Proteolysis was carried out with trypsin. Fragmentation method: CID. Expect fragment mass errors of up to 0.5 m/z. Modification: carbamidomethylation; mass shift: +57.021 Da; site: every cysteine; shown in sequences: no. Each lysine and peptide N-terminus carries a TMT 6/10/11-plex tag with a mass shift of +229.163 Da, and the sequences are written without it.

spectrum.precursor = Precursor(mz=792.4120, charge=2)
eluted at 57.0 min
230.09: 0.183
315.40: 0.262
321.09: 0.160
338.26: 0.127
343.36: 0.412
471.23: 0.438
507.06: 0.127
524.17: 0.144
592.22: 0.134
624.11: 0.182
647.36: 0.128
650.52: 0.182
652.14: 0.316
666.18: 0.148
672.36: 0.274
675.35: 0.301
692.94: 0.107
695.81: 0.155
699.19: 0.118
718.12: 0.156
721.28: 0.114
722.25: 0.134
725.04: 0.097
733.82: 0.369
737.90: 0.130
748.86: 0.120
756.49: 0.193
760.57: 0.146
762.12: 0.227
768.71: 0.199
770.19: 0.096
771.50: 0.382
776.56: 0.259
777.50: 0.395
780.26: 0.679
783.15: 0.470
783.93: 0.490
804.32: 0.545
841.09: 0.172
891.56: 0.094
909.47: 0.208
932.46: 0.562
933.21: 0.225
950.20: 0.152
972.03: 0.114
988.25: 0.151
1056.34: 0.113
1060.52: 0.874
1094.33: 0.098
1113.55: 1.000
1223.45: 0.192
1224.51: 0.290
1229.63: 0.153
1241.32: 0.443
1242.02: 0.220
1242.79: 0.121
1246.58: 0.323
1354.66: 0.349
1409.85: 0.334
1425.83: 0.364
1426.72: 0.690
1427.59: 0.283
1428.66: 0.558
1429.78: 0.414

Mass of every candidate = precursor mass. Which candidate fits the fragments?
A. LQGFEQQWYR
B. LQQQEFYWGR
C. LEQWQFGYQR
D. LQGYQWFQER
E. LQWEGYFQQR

LQGFEQQWYR (A). The counts of b and y ions that match are 16 for A, 5 for B, 3 for C, 6 for D and 5 for E.

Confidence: firm, 99%
Matched peaks: y2 338.26; y3 524.17; y4 652.14; y5 780.26; y6 909.47; y7 1056.34; y8 1113.55; y9 1241.32; b1 343.36; b2 471.23; b4 675.35; b5 804.32; b6 932.46; b7 1060.52; b8 1246.58; b9 1409.85; y2-NH3 321.09; y9-H2O 1223.45; y9-NH3 1224.51; b8-NH3 1229.63; a1 315.40; a4 647.36; precursor-H2O^2+ 783.15